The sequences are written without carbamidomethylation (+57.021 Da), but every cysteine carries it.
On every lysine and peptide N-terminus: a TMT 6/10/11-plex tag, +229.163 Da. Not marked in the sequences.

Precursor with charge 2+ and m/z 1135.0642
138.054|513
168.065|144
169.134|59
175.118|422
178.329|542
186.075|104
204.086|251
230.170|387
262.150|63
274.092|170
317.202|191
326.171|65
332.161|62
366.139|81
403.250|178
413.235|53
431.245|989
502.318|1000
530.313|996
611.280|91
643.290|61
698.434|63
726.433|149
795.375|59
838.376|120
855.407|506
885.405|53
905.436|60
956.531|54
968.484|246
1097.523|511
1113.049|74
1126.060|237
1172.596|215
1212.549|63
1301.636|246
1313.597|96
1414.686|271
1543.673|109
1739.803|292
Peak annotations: 175.118 [y1 +R] | 611.280 [y5] | 855.407 [y7 +PF] | 968.484 [y8 +I] | 1097.523 [y9 +E] | 1212.549 [y10 +D] | 1313.597 [y11 +T] | 1543.673 [y13 +ET] | 1739.803 [y15 +PV] | 317.202 [b1 +S] | 431.245 [b2 +N] | 530.313 [b3 +V] | 726.433 [b5 +PV] | 956.531 [b7 +ET] | 1172.596 [b9 +TD] | 1301.636 [b10 +E] | 838.376 [y7-NH3] | 413.235 [b2-H2O] | 403.250 [a2] | 502.318 [a3] | 698.434 [a5] | 1126.060 [prec-H2O^2] | 326.171 [int. PVE] | 332.161 [int. PFS] | 643.290 [int. PVETTD] | 230.170 [cleaved tag]
Peptide candidates:
- SNVPVETTDEIPFSFSDR [99%]
Calculated monoisotopic mass: 2268.1113 Da | Intensity explained: 75% | Backbone bonds with an ion: 11 of 17 | Protein: Mucosa-associated lymphoid tissue lymphoma translocation protein 1 (MALT1, Q9UDY8) | Organism: Homo sapiens

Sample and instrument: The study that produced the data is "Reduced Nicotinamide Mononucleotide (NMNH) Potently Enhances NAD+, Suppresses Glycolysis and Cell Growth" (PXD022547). Taxonomy: Homo sapiens. Sample conditions: material: cultured cells. The proteins underwent trypsin digestion. How were the spectra acquired? On Orbitrap Fusion Lumos, using HCD.